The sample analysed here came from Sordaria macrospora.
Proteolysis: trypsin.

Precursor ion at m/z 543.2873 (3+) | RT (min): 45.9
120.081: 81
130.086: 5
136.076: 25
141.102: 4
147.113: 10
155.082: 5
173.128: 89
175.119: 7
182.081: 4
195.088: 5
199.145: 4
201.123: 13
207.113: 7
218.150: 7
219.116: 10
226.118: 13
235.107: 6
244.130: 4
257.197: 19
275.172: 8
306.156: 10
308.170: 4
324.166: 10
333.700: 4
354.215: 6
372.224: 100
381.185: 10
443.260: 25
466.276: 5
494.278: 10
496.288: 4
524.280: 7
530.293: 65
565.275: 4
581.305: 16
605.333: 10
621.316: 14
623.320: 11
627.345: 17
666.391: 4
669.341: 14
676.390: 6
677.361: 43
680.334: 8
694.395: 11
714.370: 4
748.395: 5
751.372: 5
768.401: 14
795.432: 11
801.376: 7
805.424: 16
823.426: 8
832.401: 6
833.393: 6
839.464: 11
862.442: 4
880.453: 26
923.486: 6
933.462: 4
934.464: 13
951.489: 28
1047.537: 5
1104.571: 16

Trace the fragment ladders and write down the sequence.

Precursor: m/z 543.2873; charge: 3+; neutral mass: 1626.840 Da.

y ions read from the C-terminal end; the starting point is water plus a proton (19.018):
y1 147.113: +128.095 = K
y2 218.150: +71.037 = A
y3 275.172: +57.022 = G
y4 372.224: +97.052 = P
y5 443.260: +71.036 = A
y6 530.293: +87.033 = S
y7 677.361: +147.068 = F
y8 748.395: +71.034 = A
y9 805.424: +57.029 = G
y10 934.464: +129.040 = E
y11 1047.537: +113.073 = L/I
y12 1104.571: +57.034 = G
Delta mass, final y ion to intact peptide (MH+): 523.28 = a stretch of undetermined residues

b series, N-terminal residue first, counted from a proton (1.007):
b2 201.123: +200.116 = a gap that may be L/I + S, or T + V (this step gives no order)
b 524.280: +323.157 = a gap that may be H + W (this step gives no order)
b 581.305: +57.025 = G
b 694.395: +113.090 = L/I
b 823.426: +129.031 = E
b 880.453: +57.027 = G
b 951.489: +71.036 = A

Sequence with mass gaps: <200.116><323.157>GLEGAFSAPGAK. Mass does not tell L from I, so L stands for either.

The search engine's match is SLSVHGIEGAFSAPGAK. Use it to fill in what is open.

200.116 = SL (calculated 200.116)
323.157 = SVH (calculated 323.159)
The whole peptide comes to 1626.837 Da, against 1626.840 measured.

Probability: 99%
Matched peaks: 372.224 y4, 173.128 a2, 120.081 imm F, 530.293 y6, 677.361 y7, 951.489 b10, 880.453 b9, 443.260 y5, 1104.571 y12, 805.424 y9, 581.305 b6, 621.316 y13 2+, 201.123 b2, 934.464 y10, 226.118 internal-APG, 694.395 b7, 795.432 a8, 324.166 internal-SVH, 381.185 internal-SVHG, 147.113 y1, 306.156 internal-SVH-H2O, 823.426 b8, 275.172 y3, 218.150 y2, 524.280 b5, 207.113 internal-FS-CO, 354.215 y4-H2O, 235.107 internal-FS, 155.082 internal-PG, 195.088 internal-HG, 130.086 y1-NH3, 748.395 y8, 1047.537 y11, 862.442 b9-H2O, 714.370 y15 2+, 666.391 a7, 308.170 internal-HGI, 496.288 a5